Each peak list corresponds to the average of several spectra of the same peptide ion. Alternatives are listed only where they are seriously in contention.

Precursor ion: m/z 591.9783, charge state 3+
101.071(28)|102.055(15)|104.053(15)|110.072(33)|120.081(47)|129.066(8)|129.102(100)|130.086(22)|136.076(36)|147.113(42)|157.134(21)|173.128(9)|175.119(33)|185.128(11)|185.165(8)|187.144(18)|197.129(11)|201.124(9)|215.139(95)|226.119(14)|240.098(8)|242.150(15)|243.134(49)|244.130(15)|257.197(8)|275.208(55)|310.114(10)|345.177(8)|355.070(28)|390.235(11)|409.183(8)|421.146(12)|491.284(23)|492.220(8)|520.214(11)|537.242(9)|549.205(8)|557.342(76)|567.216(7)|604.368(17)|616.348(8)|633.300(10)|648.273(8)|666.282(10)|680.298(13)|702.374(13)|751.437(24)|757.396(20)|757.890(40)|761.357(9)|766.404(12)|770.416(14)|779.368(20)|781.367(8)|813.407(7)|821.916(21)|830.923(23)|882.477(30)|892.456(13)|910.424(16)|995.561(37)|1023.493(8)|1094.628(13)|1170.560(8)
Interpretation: IEQGDHVIMFLTDKK - 0.99
Modifications: none
Molecular formula: C79H128N20O24S
Monoisotopic mass: 1772.9131 Da
Matched intensity: 68%
Bond coverage: 13 of 14
Protein: Trk system potassium uptake protein TrkA (trkA, P0AGI8)
Protein's organism: Escherichia coli
Residues the ladder does not order: G4-D5
Marked peaks: imm(Q) at 101.071; imm(E) at 102.055; imm(M) at 104.053; imm(H) at 110.072; imm(F) at 120.081; y1-H2O at 129.102; y1-NH3 at 130.086; y1 at 147.113; a2 at 215.139; b2 at 243.134; DK internal at 244.130; y2-H2O at 257.197; y2 at 275.208; GDH internal at 310.114; TDK internal at 345.177; y3 at 390.235; GDHV internal at 409.183; y4 at 491.284; y5 at 604.368; y10²⁺ at 616.348; b6 at 680.298; y12²⁺ at 702.374; y6 at 751.437; y13-H2O²⁺ at 757.396; y13-NH3²⁺ at 757.890; b7-H2O at 761.357; y13²⁺ at 766.404; b7 at 779.368; y14-H2O²⁺ at 821.916; y14²⁺ at 830.923; y7 at 882.477; b8 at 892.456; y8 at 995.561; b9 at 1023.493; y9 at 1094.628; b10 at 1170.560

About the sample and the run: Species of origin: Escherichia coli. Frag. method: HCD.